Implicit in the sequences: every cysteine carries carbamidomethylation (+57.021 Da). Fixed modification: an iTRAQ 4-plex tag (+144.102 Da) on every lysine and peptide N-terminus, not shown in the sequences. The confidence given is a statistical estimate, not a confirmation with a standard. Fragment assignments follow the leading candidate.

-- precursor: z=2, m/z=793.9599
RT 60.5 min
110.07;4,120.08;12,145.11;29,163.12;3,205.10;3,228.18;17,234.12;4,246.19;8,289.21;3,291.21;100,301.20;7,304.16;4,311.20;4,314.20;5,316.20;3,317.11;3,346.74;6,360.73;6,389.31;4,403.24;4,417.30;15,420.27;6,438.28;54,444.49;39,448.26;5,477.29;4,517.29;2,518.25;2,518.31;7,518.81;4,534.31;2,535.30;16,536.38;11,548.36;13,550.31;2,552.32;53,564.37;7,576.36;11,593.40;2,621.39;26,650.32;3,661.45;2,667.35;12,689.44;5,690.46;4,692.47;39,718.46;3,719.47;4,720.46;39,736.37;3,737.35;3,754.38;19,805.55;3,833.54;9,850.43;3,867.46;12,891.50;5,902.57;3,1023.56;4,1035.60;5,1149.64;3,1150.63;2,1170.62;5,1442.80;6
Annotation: 120.08 -> imm F, 145.11 -> whole tag, 205.10 -> internal FG, 291.21 -> y1, 304.16 -> internal FGV, 317.11 -> internal SDN, 389.31 -> a1, 417.30 -> b1, 420.27 -> y2-18, 438.28 -> y2, 534.31 -> y3-18, 535.30 -> y3-17, 536.38 -> a2, 552.32 -> y3, 564.37 -> b2, 593.40 -> a3, 621.39 -> b3, 650.32 -> y4-17, 667.35 -> y4, 692.47 -> a4, 720.46 -> b4, 736.37 -> y5-18, 737.35 -> y5-17, 754.38 -> y5, 805.55 -> a5, 833.54 -> b5, 867.46 -> y6, 902.57 -> b6-18, 1023.56 -> y8, 1035.60 -> b7, 1149.64 -> b8, 1150.63 -> b8 isotope, 1170.62 -> y9
Candidates, best first: {"KFGVLSDNFK": "99%"}
Modified residues: only the fixed ones
Formula: C66[13C]9H119N16[15N]3O18
Matched intensity: 73%
Backbone bonds with an ion: 9 of 9
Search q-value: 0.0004
Protein match: Amidophosphoribosyltransferase (PPAT, Q06203)
Organism: Homo sapiens

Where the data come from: Source organism: Homo sapiens. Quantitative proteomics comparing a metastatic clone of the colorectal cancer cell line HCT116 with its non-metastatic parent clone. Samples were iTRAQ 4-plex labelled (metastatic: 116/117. iTRAQ 4-plex labelled peptides from HCT116 clones, SCX fractionation, reversed-phase LC-MS/MS on LTQ Orbitrap Velos with HCD (and CID) fragmentation. Sample conditions: strain: HCT116; material: cells; health: colorectal cancer; itraq mix: metastatic clone (116, 117) vs non-metastatic parent clone (114, 115). Enzyme: trypsin. Data were collected on LTQ Orbitrap Velos.